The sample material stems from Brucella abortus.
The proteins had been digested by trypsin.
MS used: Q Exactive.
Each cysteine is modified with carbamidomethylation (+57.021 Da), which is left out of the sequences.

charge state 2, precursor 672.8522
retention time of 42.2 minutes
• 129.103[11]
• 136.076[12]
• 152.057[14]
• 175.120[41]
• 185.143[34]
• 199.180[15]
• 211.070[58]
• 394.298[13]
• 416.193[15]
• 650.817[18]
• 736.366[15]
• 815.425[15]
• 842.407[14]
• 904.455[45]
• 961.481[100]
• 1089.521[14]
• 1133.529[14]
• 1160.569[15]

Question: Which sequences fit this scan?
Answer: IAAQGPATEMLSR
Confidence in the match: 99%

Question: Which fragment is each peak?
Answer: 961.481: y9, 904.455: y8, 175.120: y1, 1160.569: y11, 736.366: y6, 1089.521: y10

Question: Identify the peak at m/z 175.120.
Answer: Ion y1 is the peak at m/z 175.120: the last residue (R), charge 1+.

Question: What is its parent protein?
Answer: Thiamine import ATP-binding protein ThiQ (thiQ, Q57BC2), residues 213 to 225.